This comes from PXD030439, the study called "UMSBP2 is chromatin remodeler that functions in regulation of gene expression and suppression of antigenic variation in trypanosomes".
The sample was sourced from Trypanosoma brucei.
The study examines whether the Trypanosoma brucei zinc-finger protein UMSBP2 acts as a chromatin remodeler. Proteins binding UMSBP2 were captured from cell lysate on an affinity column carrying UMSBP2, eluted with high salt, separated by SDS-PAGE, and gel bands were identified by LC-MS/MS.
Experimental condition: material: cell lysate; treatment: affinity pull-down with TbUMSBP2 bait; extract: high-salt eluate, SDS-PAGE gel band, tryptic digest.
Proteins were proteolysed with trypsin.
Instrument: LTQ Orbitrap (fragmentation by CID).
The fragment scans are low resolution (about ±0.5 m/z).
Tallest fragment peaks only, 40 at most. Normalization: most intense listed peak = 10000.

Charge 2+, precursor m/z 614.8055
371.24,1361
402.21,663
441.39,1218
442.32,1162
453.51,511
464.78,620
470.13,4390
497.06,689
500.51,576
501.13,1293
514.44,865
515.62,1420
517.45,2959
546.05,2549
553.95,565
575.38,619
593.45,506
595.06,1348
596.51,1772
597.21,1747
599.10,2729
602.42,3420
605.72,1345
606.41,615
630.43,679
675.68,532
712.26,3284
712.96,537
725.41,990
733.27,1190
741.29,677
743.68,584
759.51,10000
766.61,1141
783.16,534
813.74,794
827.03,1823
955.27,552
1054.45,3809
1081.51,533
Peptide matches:
  [-17.0265]-QQMVELDQVR (0.99)
Modifications: cyclisation to pyroglutamate on the N-terminus
Elemental formula: C51H85N15O18S
Explained intensity: 52%
Measured neutral mass: 1227.596 Da
Assigned peaks: y_6 at 759.51, b_4 at 470.13, b_9 at 1054.45, b_6 at 712.26, y_4 at 517.45, b_5 at 599.10, b_3 at 371.24, parent-18^2 at 605.72, y_5 at 630.43, y_6-18 at 741.29, y_3 at 402.21, b_8 at 955.27